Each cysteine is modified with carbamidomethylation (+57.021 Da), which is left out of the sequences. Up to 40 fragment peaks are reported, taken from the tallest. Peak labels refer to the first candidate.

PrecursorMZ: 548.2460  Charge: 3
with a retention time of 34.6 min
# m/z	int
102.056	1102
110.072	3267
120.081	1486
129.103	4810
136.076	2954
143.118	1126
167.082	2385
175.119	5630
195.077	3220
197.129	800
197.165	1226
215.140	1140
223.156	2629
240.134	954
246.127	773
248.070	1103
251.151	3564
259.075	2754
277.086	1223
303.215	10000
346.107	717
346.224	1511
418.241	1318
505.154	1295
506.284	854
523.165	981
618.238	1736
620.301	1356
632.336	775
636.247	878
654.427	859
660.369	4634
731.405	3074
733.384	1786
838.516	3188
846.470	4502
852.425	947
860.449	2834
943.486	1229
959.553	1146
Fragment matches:
* 175.119 = y1 +R
* 303.215 = y2 +K
* 418.241 = y3 +D
* 660.369 = y5 +LE
* 731.405 = y6 +A
* 860.449 = y7 +E
* 523.165 = b4
* 636.247 = b5 +L
* 943.486 = y8-CH4SO
* 259.075 = b2-NH3
* 346.107 = b3-NH3
* 505.154 = b4-H2O
* 618.238 = b5-H2O
* 248.070 = int(SC)
* 277.086 = int(M[+15.9949]E)
* 102.056 = imm. E
Best match: QM[+15.9949]SCLM[+15.9949]EALEDKR
Certainty: 0.99
Also possible: n/a
Modified residues: oxidation on M2 and oxidation on M6 | Formula: C64H111N19O25S3 | Bonds covered: 8 of 12 | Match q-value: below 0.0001 | Protein: Golgi apparatus protein 1 (GLG1, Q92896) | Measured neutral mass: 1641.716 Da
Likely also present: HLLIGVSSDR, 2+, precursor 548.81. Ions: b2 251.151, y6 620.301, y7 733.384, y8 846.470, y9 959.553

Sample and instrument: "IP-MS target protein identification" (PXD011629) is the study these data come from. Sample conditions: material: SDS-PAGE gel band of immunoprecipitate; treatment: immunoprecipitation with monoclonal antibody; extract: antibody pull-down, in-gel digest. Digestion enzyme: trypsin. The fragments were produced by HCD.